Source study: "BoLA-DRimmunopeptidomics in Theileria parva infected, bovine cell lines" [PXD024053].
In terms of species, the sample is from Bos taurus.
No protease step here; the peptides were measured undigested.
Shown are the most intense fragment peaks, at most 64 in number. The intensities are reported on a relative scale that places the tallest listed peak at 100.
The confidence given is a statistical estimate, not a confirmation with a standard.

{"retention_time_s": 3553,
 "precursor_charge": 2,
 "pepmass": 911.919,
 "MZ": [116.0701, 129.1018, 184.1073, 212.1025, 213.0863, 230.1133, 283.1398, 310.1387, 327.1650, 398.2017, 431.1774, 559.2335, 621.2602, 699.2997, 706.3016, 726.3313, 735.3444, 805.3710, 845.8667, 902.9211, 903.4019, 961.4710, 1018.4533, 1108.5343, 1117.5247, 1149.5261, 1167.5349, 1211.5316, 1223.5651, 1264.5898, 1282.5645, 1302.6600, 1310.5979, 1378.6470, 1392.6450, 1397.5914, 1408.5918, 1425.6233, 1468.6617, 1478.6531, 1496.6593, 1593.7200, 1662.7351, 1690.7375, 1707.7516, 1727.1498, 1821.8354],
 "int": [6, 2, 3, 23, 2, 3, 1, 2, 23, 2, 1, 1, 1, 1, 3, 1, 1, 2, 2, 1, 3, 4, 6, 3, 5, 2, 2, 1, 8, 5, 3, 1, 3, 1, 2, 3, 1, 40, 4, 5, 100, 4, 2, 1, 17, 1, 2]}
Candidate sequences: {"VDDTQFVRFDSDAPNP": 0.99}
Mods: none
Elemental formula: C79H115N21O29
Intensity explained: 91%
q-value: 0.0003
Precursor neutral mass: 1821.823 Da
Residues the ladder does not order: V1-T4
Ions assigned: 116.0701 y1 +P | 230.1133 y2 +N | 327.1650 y3 +P | 398.2017 y4 +A | 1018.4533 y9 | 1117.5247 y10 +V | 1264.5898 y11 +F | 1392.6450 y12 +Q | 431.1774 b4 | 559.2335 b5 +Q | 706.3016 b6 +F | 805.3710 b7 +V | 961.4710 b8 +R | 1108.5343 b9 +F | 1223.5651 b10 +D | 1310.5979 b11 +S | 1425.6233 b12 +D | 1496.6593 b13 +A | 1593.7200 b14 +P | 1707.7516 b15 +N | 212.1025 y2-H2O | 213.0863 y2-NH3 | 310.1387 y3-NH3 | 1408.5918 b12-NH3 | 1478.6531 b13-H2O | 1690.7375 b15-NH3 | 845.8667 b15-NH3++ | 1468.6617 a13 | 903.4019 p-NH3++ | 283.1398 int APN